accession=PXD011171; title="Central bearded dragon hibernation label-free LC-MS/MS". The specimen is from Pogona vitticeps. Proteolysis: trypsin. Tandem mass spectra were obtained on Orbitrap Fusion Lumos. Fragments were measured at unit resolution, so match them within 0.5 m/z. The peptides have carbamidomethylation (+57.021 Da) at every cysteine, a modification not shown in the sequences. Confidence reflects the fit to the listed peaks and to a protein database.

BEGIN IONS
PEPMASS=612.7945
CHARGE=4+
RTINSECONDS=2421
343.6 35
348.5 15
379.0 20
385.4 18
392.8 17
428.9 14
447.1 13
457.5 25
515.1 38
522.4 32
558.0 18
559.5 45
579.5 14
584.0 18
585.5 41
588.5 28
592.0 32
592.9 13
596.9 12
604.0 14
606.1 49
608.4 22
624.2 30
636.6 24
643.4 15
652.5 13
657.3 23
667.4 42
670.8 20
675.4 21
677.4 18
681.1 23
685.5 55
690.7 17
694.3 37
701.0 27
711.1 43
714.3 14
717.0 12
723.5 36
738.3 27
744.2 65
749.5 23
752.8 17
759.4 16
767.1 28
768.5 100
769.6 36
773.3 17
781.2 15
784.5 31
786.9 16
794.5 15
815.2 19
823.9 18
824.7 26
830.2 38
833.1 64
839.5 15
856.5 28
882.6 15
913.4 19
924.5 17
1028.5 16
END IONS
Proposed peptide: LRHDYVEDSSEGGFSPSPGRQK [very high, 99%]
Modifications: none
Molecular formula: C104H158N32O37
Explained intensity: 45%
Bond coverage: 11 of 21
Precursor neutral mass: 2447.149 Da
Order not shown by the fragments: L1-D4, P16-S17, P18-K22
Marked peaks:
* 585.5 = y_5
* 769.6 = y_7
* 385.4 = y_7++
* 856.5 = y_8
* 428.9 = y_8++
* 559.5 = y_11++
* 624.2 = y_12++
* 711.1 = y_14++
* 768.5 = y_15++
* 833.1 = y_16++
* 882.6 = y_17++
* 522.4 = b_4
* 685.5 = b_5
* 343.6 = b_5++
* 784.5 = b_6
* 392.8 = b_6++
* 457.5 = b_7++
* 1028.5 = b_8
* 515.1 = b_8++
* 723.5 = b_13++
* 667.4 = y_13++ or b_5-H2O